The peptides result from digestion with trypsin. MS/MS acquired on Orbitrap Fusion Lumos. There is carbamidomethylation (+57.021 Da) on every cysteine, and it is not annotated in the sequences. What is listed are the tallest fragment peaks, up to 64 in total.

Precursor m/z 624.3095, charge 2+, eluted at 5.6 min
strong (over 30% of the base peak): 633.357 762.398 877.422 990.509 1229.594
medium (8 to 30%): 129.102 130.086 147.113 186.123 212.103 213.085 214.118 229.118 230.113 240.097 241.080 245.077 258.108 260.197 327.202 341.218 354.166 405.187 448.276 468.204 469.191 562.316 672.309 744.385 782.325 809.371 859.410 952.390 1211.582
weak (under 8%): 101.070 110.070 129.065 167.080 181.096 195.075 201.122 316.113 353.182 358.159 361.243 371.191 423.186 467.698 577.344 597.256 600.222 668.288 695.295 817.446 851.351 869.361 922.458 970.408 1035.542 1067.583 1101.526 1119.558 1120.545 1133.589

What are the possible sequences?
  QELDEANSTIK [99%]

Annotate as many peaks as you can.
- a1, 101.070
- y1-18, 129.102
- y1-17, 130.086
- y1, 147.113
- LD-28 internal, 201.122
- LD internal, 229.118
- a2, 230.113
- b2-18, 240.097
- b2-17, 241.080
- DE internal, 245.077
- b2, 258.108
- y2, 260.197
- DEA internal, 316.113
- b3-18, 353.182
- b3-17, 354.166
- ELD internal, 358.159
- y3, 361.243
- b3, 371.191
- y4, 448.276
- b4-18, 468.204
- b4-17, 469.191
- y5, 562.316
- b5-18, 597.256
- y6, 633.357
- b6-18, 668.288
- y7-18, 744.385
- y7, 762.398
- b7-18, 782.325
- y8-18, 859.410
- b8-18, 869.361
- y8, 877.422
- b9-18, 970.408
- y9, 990.509
- y10, 1119.558

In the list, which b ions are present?
b2 and b3.

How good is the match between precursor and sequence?
The expected m/z is 624.3093, making the error +0.3 ppm.

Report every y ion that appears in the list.
y1, y2, y3, y4, y5, y6, y7, y8, y9 and y10.

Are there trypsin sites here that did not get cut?
None were missed.